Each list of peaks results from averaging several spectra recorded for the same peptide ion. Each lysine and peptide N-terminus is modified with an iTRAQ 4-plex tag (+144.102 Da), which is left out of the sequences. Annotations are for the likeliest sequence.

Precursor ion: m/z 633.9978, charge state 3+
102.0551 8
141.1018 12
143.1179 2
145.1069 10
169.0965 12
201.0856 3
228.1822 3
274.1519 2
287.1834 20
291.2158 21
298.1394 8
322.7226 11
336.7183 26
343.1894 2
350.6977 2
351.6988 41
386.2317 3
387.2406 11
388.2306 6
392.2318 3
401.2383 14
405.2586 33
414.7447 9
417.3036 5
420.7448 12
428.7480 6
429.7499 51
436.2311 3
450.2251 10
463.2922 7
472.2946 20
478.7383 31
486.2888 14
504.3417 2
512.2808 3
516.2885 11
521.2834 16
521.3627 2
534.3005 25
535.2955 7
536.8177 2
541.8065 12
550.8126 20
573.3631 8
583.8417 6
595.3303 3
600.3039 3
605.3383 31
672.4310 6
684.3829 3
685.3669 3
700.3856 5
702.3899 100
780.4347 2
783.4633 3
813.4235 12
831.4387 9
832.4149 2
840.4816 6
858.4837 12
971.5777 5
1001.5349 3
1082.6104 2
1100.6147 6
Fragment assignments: Imm-E = 102.0551, internal-PA-CO = 141.1018, whole tag = 145.1069, internal-PA = 169.0965, internal-AE = 201.0856, b3-H3PO4^2+ = 287.1834, y1 = 291.2158, internal-EPA = 298.1394, b4-H3PO4^2+ = 336.7183, y5-NH3^2+ = 343.1894, y5^2+ = 351.6988, y2-NH3 = 388.2306, b5-H3PO4^2+ = 401.2383, y2 = 405.2586, b1 = 417.3036, b6-H3PO4^2+ = 429.7499, b5^2+ = 450.2251, b6^2+ = 478.7383, b7-H3PO4^2+ = 486.2888, b2 = 504.3417, y3-H2O = 516.2885, y3 = 534.3005, y3 isotope = 535.2955, b8-H3PO4^2+ = 550.8126, b3-H3PO4 = 573.3631, y4 = 605.3383, b4-H3PO4 = 672.4310, y5-H2O = 684.3829, y5-NH3 = 685.3669, y5 = 702.3899, y6-H2O = 813.4235, y6 = 831.4387, b6-H3PO4 = 858.4837, b7-H3PO4 = 971.5777, y8 = 1001.5349, b8-H3PO4 = 1100.6147
Interpretation: KSS[Phospho]VEGLEPAENK
How sure: 95%
Modifications: phosphorylation on S3
Monoisotopic mass: 1898.9716 Da
Cleavages seen: 10 of 12
Organism: Mus musculus
Order not shown by the fragments: S3-E5

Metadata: The sample was obtained from Mus musculus. The fragments were produced by HCD.